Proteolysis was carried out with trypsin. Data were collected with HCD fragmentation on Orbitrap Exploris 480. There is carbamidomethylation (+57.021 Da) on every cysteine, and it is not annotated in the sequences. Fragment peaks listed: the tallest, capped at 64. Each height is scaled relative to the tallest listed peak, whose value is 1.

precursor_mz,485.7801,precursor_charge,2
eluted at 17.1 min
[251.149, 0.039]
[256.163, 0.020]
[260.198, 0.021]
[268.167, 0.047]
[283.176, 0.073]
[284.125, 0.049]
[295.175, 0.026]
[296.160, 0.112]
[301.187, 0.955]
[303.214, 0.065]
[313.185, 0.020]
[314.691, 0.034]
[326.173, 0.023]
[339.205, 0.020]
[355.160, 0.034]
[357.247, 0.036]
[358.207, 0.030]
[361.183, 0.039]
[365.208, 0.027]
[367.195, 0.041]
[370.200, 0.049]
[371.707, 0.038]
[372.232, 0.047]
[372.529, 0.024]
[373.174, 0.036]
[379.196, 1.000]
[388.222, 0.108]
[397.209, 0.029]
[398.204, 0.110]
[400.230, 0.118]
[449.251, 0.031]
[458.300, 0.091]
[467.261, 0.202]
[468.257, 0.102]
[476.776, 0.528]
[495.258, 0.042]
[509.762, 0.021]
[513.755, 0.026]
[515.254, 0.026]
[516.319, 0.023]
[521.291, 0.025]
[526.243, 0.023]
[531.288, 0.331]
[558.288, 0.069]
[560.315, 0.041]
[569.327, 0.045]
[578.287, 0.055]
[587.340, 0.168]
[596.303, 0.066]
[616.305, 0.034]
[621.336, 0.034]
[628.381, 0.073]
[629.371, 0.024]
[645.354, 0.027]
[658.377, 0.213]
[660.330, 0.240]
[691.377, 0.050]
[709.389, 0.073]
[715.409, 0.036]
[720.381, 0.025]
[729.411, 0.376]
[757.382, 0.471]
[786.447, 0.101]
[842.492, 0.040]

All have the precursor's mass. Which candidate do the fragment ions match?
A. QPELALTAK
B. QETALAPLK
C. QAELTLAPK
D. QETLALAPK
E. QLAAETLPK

E, sequence QLAAETLPK.

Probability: 99%
Fragment matches: 256.163 -> internal LAA; 295.175 -> b3-H2O; 296.160 -> b3-NH3; 313.185 -> b3; 357.247 -> y3; 365.208 -> y7++; 367.195 -> b4-NH3; 458.300 -> y4; 476.776 -> p-H2O++; 495.258 -> b5-H2O; 569.327 -> y5-H2O; 587.340 -> y5; 596.303 -> b6-H2O; 658.377 -> y6; 709.389 -> b7-H2O; 729.411 -> y7; 842.492 -> y8